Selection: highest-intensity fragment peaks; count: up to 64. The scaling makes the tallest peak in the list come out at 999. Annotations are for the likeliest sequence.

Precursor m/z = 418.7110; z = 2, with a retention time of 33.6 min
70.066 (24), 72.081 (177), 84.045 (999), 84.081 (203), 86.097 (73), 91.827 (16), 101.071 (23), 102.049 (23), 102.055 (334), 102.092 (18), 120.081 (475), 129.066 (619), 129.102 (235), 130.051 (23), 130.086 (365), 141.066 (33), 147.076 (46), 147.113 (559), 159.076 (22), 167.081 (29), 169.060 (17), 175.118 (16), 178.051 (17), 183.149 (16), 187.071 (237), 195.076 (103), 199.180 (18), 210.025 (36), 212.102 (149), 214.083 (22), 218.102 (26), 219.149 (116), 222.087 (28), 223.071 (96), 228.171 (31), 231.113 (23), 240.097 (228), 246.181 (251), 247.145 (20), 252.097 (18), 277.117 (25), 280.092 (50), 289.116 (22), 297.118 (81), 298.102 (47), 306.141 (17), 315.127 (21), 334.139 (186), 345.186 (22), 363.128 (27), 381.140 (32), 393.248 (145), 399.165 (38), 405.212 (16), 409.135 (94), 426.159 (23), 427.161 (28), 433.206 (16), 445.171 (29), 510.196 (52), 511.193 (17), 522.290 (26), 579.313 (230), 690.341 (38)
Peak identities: y1 +K 147.113, y2 +V 246.181, y3 +F 393.248, y4 +E 522.290, y5 +G 579.313, b3 +EQG 315.127, y1-H2O 129.102, y1-NH3 130.086, y2-H2O 228.171, y6-NH3 690.341, y6-H2O++ 345.186, b2-H2O 240.097, b3-H2O 297.118, b3-NH3 298.102, b4-H2O 426.159, a1 102.055, internal GE-CO 159.076, internal GE-H2O 169.060, internal GE 187.071, internal FV-CO 219.149, internal FV 247.145, internal EF 277.117, internal GEF 334.139, internal GEFV 433.206, imm. V 72.081, imm. E-H2O 84.045, imm. K-NH3 84.081, imm. Q 101.071, imm. F 120.081
Call: EQGEFVK - high
PTMs: none
Molecular formula: C37H57N9O13
Calculated monoisotopic mass: 835.4076 Da
Precursor error: -0.2 ppm
Cleavages seen: 5 of 6
From protein: Translation initiation factor IF-2 (infB, I7FJV9)
Neutral mass: 835.407 Da
Residues the ladder does not order: E1-Q2

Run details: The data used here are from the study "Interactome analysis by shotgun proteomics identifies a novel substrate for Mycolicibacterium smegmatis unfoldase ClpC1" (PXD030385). The sample is from Mycolicibacterium smegmatis MC2 155. Experimental condition: strain: MC2155; treatment: anti-FLAG co-immunoprecipitation. The protease used was trypsin. Instrument = Q Exactive.